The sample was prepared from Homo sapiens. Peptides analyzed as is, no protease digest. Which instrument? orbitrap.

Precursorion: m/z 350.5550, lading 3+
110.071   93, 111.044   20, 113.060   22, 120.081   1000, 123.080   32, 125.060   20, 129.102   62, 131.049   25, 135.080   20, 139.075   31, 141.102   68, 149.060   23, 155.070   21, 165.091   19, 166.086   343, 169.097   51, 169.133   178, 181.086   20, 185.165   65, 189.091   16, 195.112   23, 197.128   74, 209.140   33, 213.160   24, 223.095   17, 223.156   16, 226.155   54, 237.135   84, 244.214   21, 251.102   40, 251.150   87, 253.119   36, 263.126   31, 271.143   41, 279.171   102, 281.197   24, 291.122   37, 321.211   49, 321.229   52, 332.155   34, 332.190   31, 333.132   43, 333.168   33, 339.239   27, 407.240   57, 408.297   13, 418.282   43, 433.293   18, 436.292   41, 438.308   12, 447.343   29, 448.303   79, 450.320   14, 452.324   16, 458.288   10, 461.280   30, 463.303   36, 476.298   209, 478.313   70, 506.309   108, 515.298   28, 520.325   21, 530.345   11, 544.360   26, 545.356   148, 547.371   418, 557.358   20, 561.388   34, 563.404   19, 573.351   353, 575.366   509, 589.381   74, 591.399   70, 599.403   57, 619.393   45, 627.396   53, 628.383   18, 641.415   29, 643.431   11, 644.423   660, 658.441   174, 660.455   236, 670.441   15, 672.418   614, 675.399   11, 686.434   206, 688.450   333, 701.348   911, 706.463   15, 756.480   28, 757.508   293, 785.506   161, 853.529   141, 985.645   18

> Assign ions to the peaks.
120.081 [immonium F] | 644.423 [a_6] | 672.418 [b_6] | 575.366 [int. PKLHV] | 573.351 [int. PPKLH] | 166.086 [y_1] | 688.450 [int. PKLHVL] | 476.298 [int. PKLH] | 169.133 [a_2] | 853.529 [y_7] | 279.171 [y_2] | 110.071 [immonium H] | 197.128 [b_2] | 478.313 [int. KLHV] | 436.292 [int. PPKL] | 463.303 [int. LHVL] | 756.480 [y_6] | 515.298 [y_4] | 339.239 [int. PKL] | 628.383 [y_5]

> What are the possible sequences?
VPPKLHVLF
Chance of being right: 0.99